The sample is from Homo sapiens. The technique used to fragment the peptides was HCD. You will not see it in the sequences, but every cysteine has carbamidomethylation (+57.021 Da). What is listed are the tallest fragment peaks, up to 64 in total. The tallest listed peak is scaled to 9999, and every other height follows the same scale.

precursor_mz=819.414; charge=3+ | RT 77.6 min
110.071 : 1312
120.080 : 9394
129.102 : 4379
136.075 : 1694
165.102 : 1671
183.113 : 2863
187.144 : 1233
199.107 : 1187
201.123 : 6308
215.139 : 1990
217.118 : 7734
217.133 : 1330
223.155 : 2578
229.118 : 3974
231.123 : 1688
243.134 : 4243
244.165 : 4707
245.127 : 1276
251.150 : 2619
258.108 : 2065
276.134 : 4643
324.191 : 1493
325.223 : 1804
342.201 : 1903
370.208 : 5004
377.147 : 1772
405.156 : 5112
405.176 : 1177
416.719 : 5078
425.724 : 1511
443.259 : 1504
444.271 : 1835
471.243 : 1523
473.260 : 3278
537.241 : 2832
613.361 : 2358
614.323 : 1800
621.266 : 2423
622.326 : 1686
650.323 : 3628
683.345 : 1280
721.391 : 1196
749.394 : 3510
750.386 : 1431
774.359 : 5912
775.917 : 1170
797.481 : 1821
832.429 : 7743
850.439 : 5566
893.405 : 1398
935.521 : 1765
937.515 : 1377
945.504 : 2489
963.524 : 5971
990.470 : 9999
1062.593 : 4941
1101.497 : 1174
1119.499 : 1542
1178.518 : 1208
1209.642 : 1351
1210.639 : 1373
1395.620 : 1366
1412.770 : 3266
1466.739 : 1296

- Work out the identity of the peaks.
  * 217.118 = y2 +PT
* 377.147 = y3 +C
* 621.266 = y5 +PF
* 990.470 = y9
* 1119.499 = y10 +E
* 251.150 = b2 +HI
* 537.241 = b5 +GND
* 650.323 = b6 +I
* 749.394 = b7 +V
* 850.439 = b8 +T
* 425.724 = b8^2
* 963.524 = b9 +I
* 1062.593 = b10 +V
* 199.107 = y2-H2O
* 1101.497 = y10-H2O
* 832.429 = b8-H2O
* 416.719 = b8-H2O^2
* 945.504 = b9-H2O
* 473.260 = b9-H2O^2
* 223.155 = a2
* 622.326 = a6
* 183.113 = internal VT-H2O
* 187.144 = internal TI-CO
* 201.123 = internal VT
* 215.139 = internal TI
* 217.133 = internal PF-CO
* 229.118 = internal DI
* 245.127 = internal PF
* 258.108 = internal QE
* 276.134 = internal FQ
* 370.208 = internal PGSK
* 405.156 = internal PFC
* 405.176 = internal FQE
* 110.071 = H immonium
* 120.080 = F immonium

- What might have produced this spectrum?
  HIGNDIVTIVFQEPGSKPFCPT
P(correct): 99%
Next best: none

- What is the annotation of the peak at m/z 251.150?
  Ion b2 is the peak at m/z 251.150: the first 2 residues (HI), charge 1+.